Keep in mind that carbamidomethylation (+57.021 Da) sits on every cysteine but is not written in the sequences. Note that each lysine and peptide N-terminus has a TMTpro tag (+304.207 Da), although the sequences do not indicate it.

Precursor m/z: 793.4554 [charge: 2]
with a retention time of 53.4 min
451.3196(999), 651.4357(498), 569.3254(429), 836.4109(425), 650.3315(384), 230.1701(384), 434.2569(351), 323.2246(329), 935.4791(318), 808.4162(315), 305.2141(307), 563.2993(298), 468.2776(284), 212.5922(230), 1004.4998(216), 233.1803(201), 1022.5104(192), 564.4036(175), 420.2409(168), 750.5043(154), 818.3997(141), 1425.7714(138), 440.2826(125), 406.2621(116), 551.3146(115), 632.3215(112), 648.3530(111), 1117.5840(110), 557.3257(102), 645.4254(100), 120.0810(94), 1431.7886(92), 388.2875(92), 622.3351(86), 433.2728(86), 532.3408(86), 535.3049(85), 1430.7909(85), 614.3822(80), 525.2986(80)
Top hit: EESWVSIK
Posterior probability: 0.99
Other candidates: none
Molecular formula: C60[13C]14H118N12[15N]4O21
Theoretical neutral mass: 1584.9009 Da
Precursor error: -2.9 ppm
Intensity explained: 61%
Bond coverage: 7 of 7
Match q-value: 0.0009
From protein: A-kinase anchor protein 12 (Akap12, Q5QD51)
Organism: Rattus norvegicus
Measured neutral mass: 1584.896 Da
Residues the ladder does not order: none
Interpreted peaks:
305.2141  tag ion
406.2621  a1
434.2569  b1
451.3196  y1
535.3049  a2
563.2993  b2
564.4036  y2
622.3351  a3
632.3215  b3-H2O
650.3315  b3
651.4357  y3
750.5043  y4
808.4162  a4
818.3997  b4-H2O
836.4109  b4
935.4791  b5
1004.4998  b6-H2O
1022.5104  b6
1117.5840  b7-H2O

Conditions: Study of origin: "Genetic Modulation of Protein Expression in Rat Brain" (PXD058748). Sample species: Rattus norvegicus. The sample: material: whole brain. The proteins were cleaved with trypsin. Instrument: Orbitrap Fusion (fragmentation by HCD).